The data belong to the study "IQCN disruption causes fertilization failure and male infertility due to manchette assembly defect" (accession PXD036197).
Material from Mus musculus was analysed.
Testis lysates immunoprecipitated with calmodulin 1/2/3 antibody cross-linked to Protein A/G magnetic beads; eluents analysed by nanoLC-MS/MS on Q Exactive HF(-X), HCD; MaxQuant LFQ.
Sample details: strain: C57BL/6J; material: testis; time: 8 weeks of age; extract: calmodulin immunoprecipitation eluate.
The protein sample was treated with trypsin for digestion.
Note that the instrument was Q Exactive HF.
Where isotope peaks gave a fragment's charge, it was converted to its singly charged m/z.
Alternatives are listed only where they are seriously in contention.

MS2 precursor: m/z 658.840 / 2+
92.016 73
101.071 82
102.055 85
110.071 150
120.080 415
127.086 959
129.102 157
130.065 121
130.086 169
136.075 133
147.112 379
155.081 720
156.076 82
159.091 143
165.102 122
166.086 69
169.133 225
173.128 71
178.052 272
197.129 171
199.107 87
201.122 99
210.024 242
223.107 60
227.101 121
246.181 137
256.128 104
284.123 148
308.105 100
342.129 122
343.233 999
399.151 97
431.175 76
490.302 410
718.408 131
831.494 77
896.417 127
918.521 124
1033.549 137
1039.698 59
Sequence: GPEDSLDIFPVK
Chance of being right: 99%
Modifications: none
Molecular formula: C60H93N13O20
Calculated mass: 1315.6660 Da
Cleavages seen: 9 of 11
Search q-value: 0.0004
Protein: Testis expressed gene 21 (Tex21, Q9R0U9)
Protein positions: 207-218
Taxon: Mus musculus
Observed mass: 1315.665 Da
Interpreted peaks:
92.016 73 unassigned
101.071 82 unassigned
102.055 85 E immonium
110.071 150 unassigned
120.080 415 F immonium
127.086 959 a2+
129.102 157 y1-H2O+
130.065 121 unassigned
130.086 169 y1-NH3+
136.075 133 unassigned
147.112 379 y1+
155.081 720 b2+
156.076 82 unassigned
159.091 143 unassigned
165.102 122 unassigned
166.086 69 unassigned
169.133 225 internal PV-CO
173.128 71 internal SL-CO
178.052 272 unassigned
197.129 171 internal PV
199.107 87 internal PE-CO
201.122 99 internal SL
210.024 242 unassigned
223.107 60 unassigned
227.101 121 internal PE
246.181 137 y2+
256.128 104 a3+
284.123 148 b3+
308.105 100 unassigned
342.129 122 internal PED
343.233 999 y3+
399.151 97 b4+
431.175 76 internal DSLD
490.302 410 y4+
718.408 131 y6+
831.494 77 y7+
896.417 127 unassigned
918.521 124 y8+
1033.549 137 y9+
1039.698 59 unassigned